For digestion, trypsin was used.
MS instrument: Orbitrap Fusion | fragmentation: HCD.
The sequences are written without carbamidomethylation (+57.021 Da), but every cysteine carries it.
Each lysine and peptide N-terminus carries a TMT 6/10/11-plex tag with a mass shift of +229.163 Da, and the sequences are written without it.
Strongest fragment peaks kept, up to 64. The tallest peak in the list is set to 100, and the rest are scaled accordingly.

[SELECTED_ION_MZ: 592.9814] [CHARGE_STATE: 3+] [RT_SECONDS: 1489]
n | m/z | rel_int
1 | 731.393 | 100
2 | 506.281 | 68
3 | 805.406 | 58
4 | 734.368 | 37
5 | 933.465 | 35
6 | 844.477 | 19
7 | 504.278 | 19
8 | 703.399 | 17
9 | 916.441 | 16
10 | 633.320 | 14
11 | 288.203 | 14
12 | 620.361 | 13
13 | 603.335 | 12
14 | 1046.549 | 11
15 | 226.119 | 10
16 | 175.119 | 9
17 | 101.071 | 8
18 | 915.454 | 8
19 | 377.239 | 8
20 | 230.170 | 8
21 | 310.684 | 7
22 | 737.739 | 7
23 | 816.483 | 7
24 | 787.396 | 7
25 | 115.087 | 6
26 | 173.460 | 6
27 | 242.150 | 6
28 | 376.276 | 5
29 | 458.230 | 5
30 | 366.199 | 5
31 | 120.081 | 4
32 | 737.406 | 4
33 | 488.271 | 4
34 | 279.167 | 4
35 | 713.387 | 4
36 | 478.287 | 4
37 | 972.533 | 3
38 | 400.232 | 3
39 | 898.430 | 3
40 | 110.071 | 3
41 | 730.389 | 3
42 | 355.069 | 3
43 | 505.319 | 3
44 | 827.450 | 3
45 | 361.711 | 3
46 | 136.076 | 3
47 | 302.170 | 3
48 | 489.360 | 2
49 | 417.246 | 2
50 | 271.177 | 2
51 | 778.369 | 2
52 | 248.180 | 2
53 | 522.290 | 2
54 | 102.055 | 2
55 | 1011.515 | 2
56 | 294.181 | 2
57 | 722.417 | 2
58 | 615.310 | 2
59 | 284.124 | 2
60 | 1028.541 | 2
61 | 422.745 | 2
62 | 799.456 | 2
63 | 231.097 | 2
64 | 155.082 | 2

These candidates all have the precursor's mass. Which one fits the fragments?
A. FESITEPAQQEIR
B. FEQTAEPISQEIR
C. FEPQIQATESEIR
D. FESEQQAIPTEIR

FEPQIQATESEIR, labeled C.

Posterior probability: 0.99
Fragment annotation: 731.393: b4, 506.281: b2, 805.406: y7, 734.368: y6, 933.465: y8, 844.477: b5, 504.278: y4, 703.399: a4, 916.441: y8-NH3, 633.320: y5, 288.203: y2, 603.335: b3, 1046.549: y9, 226.119: internal PQ, 175.119: y1, 101.071: immonium Q, 915.454: y8-H2O, 377.239: b1, 230.170: intact tag, 816.483: a5, 787.396: y7-H2O, 242.150: internal QI, 458.230: y8-H2O²⁺, 120.081: immonium F, 488.271: b2-H2O, 713.387: b4-H2O, 478.287: a2, 972.533: b6, 827.450: b5-NH3, 417.246: y3, 271.177: y2-NH3, 102.055: immonium E, 615.310: y5-H2O, 1028.541: y9-H2O, 231.097: internal TE